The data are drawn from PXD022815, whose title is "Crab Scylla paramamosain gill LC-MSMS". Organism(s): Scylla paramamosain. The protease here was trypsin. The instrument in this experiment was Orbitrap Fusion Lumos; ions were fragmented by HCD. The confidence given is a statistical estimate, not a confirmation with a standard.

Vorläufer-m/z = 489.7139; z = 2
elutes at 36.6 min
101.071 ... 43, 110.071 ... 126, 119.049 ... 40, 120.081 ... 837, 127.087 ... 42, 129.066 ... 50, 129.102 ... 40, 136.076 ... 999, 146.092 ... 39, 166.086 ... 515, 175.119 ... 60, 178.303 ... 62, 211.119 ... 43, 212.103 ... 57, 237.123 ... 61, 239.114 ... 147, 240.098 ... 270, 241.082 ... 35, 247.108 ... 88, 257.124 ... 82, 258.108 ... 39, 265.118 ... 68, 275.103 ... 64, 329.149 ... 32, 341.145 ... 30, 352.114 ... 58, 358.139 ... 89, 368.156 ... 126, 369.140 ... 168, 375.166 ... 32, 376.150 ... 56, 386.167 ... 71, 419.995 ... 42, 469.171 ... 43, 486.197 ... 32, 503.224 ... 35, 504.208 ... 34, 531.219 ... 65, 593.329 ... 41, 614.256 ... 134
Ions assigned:
  166.086 y1
  329.149 y2
  257.124 b2
  386.167 b3
  239.114 b2-18
  240.098 b2-17
  368.156 b3-18
  369.140 b3-17
  531.219 b4-18
  101.071 a1
  237.123 YT-28 internal
  247.108 YT-18 internal
  258.108 QE internal
  265.118 YT internal
  120.081 F immonium
  136.076 Y immonium
Suggested sequence: QQEYTYF, 0.90
Formula: C46H59N9O15 | Theoretical neutral mass: 977.4131 Da | Backbone bonds with an ion: 4 of 6 | Source protein: Basement membrane-specific heparan sulfate proteoglycan core protein (O3P69_003490, A0AAW0UMJ9) | Residues: 413-419